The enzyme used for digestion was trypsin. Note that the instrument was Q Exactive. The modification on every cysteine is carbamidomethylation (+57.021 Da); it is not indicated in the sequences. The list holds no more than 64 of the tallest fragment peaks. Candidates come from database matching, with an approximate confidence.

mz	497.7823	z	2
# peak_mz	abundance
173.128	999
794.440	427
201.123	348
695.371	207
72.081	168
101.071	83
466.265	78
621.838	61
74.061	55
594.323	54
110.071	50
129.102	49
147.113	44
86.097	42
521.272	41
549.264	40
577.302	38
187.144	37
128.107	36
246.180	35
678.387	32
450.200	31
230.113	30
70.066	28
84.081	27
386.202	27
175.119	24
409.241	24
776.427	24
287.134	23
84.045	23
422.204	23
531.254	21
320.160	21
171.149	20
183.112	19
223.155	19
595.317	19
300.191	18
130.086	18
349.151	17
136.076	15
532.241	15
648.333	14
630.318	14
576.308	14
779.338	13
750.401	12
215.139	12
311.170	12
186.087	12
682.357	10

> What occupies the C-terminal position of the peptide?
The residue is lysine (K).

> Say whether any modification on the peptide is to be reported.
No, none to report.

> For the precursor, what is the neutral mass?
Applying (m/z − 1.00728) × 2 yields 993.550 Da.

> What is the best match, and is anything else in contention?
TVVTQGYVK
Estimated confidence: very strong, 99%
Other candidates: none close

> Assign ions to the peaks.
| m/z | ion |
|---|---|
| 72.081 | V immonium |
| 74.061 | a1+ |
| 84.045 | Q-NH3 immonium |
| 84.081 | K-NH3 immonium |
| 101.071 | Q immonium |
| 129.102 | y1-H2O+ |
| 130.086 | y1-NH3+ |
| 136.076 | Y immonium |
| 147.113 | y1+ |
| 173.128 | a2+ |
| 183.112 | b2-H2O+ |
| 186.087 | QG internal |
| 201.123 | b2+ |
| 230.113 | TQ internal |
| 246.180 | y2+ |
| 287.134 | TQG internal |
| 300.191 | b3+ |
| 320.160 | GYV internal |
| 349.151 | QGY internal |
| 386.202 | VTQG internal |
| 409.241 | y3+ |
| 450.200 | TQGY internal |
| 466.265 | y4+ |
| 577.302 | y5-NH3+ |
| 594.323 | y5+ |
| 695.371 | y6+ |
| 776.427 | y7-H2O+ |
| 794.440 | y7+ |

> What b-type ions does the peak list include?
b2 and b3.

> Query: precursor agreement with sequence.
The calculated m/z equals 497.7820; accordingly, the error equals +0.6 ppm.

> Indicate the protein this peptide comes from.
Sugar ABC transporter periplasmic protein (RAM_13120, A0A9R0U7X1), residues 352 to 360.